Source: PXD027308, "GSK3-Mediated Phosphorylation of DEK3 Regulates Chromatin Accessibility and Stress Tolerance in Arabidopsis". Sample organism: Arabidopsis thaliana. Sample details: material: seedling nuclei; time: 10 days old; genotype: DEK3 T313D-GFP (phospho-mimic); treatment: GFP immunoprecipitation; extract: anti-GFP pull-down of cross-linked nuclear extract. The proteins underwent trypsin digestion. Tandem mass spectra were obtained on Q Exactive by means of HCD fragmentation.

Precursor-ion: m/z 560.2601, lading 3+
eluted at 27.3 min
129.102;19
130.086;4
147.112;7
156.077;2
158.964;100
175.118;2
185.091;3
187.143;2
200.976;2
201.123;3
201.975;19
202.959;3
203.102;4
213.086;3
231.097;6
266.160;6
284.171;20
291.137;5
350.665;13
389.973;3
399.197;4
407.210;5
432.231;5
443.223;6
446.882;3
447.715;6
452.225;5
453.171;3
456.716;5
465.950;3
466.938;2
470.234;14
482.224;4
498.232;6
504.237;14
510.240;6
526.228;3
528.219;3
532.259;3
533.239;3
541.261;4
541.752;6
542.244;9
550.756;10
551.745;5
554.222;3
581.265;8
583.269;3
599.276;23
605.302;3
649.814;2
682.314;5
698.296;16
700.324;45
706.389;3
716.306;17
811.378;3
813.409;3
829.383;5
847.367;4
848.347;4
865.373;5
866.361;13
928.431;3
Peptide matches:
* ETK(+162.05)ETDITEADHK	70%
Measured neutral mass: 1677.758 Da
Peak labels:
147.11 → y1
284.17 → y2
399.20 → y3
470.23 → y4
599.28 → y5
700.32 → y6
350.67 → y6²⁺
813.41 → y7
407.21 → y7²⁺
928.43 → y8
231.10 → b2
866.36 → b6
698.30 → b11²⁺
129.10 → y1-H2O
130.09 → y1-NH3
266.16 → y2-H2O
452.23 → y4-H2O
581.27 → y5-H2O
291.14 → y5-H2O²⁺
682.31 → y6-H2O
213.09 → b2-H2O
848.35 → b6-H2O
203.10 → a2
453.17 → int EADH